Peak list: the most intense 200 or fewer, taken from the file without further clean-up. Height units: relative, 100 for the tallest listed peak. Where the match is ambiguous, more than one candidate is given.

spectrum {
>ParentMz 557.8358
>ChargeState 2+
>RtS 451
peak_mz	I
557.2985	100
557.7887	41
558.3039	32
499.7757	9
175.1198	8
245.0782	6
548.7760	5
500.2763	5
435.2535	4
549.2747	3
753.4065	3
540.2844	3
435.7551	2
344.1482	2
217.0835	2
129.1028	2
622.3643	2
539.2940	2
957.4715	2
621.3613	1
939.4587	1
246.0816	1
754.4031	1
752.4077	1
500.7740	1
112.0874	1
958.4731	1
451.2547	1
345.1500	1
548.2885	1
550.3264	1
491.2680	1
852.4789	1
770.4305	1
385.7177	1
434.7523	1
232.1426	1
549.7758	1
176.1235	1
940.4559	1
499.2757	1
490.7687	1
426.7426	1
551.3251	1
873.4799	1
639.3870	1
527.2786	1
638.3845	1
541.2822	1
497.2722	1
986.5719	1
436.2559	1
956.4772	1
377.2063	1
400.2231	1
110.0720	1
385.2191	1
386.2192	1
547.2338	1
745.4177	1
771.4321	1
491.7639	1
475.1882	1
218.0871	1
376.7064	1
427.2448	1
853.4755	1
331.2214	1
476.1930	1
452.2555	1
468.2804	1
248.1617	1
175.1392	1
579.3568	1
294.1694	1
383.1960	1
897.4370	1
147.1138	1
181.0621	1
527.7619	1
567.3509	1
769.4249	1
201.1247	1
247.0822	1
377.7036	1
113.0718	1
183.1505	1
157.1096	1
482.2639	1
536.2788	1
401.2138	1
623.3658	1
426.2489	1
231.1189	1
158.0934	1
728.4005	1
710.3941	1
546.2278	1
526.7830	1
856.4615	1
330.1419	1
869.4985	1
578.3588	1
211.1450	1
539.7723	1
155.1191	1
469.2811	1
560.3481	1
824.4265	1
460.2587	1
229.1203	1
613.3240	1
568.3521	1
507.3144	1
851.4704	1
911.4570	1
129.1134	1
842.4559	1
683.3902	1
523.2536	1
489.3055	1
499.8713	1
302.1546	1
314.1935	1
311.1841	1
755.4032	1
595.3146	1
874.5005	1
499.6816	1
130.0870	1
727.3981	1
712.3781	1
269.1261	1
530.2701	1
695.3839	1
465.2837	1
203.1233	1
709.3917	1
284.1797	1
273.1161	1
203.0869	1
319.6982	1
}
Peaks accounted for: 129.1028 = y1-H2O | 130.0870 = y1-NH3 | 147.1138 = y1 | 248.1617 = y2 | 489.3055 = y5 | 560.3481 = y6 | 683.3902 = b7 | 727.3981 = y8-H2O | 728.4005 = y8-NH3 | 745.4177 = y8 | 856.4615 = y9-NH3 | 873.4799 = y9 | 986.5719 = y10
Hits:
1. KIQANAGIATK - 90%
Calculated mass: 1113.6506 Da
Precursor error: +5.8 ppm
Intensity explained: 2%
Bonds covered: 8 of 10
Source protein: HU family DNA-binding protein (C3Y92_04360, A0A4P6HI84)
Peptide ends: one end was not made by the enzyme
Residues whose order the peaks leave open: A4-N5, I8-A9

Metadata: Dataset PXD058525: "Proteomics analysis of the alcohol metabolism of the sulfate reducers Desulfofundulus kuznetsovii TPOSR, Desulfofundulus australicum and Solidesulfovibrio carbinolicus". The sample: material: cells; genotype: wild type; treatment: electron donor: ethanol; dose: 20 mM; medium: sulfate basal medium with cobalt and vitamin B12; time: mid-exponential phase. The digestion used trypsin. Instrument: Orbitrap Exploris 480 (fragmentation by HCD).